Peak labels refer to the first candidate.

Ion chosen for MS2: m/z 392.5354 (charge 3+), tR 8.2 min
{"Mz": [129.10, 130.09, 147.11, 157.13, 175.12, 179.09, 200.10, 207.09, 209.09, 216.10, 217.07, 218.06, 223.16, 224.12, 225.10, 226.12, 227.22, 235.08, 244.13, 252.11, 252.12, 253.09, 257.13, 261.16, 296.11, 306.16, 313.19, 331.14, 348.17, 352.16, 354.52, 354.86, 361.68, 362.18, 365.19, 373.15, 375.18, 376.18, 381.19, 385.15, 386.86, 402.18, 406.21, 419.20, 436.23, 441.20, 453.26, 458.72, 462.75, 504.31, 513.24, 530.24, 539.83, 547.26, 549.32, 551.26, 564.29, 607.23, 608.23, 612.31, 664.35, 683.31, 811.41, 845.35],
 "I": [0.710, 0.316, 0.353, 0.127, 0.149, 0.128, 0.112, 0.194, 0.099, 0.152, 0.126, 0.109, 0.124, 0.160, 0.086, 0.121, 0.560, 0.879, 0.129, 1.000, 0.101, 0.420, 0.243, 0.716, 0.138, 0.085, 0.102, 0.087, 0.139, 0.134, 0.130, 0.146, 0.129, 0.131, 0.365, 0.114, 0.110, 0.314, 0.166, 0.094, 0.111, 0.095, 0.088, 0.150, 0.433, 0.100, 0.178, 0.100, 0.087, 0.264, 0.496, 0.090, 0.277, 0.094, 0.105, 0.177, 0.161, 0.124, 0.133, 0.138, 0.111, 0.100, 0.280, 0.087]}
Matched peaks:
y1-H2O: 129.10
y1-NH3: 130.09
y1: 147.11
internal AQ: 200.10
a2: 224.12
internal HD-CO: 225.10
b2-NH3: 235.08
y2-NH3: 244.13
b2: 252.11
internal HD: 253.09
y4²⁺: 257.13
y2: 261.16
internal IAQ: 313.19
b3-NH3: 348.17
internal VHD: 352.16
y9³⁺: 354.52
y9³⁺ 13C: 354.86
y6-H2O²⁺: 361.68
y6-NH3²⁺: 362.18
b3: 365.19
y3: 376.18
parent-NH3³⁺: 386.86
y7²⁺: 406.21
b4-NH3: 419.20
b4: 436.23
y8²⁺: 462.75
y4: 513.24
b5-NH3: 547.26
b5: 564.29
y5: 612.31
y7: 811.41
Best match: NHIAQVHDNK, firm
Formula: C49H78N18O16 | Calculated monoisotopic mass: 1174.5843 Da | Mass error: +0.0 ppm | Explained intensity: 65% | Cleavages seen: 9 of 9 | Protein: Transcription factor IIIA (gtf3ab, F1R8L4) | Residues: 89-98 | Taxon: Danio rerio | Measured neutral mass: 1174.584 Da

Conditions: The material is from Danio rerio. Digest: trypsin. Fragmentation method: HCD.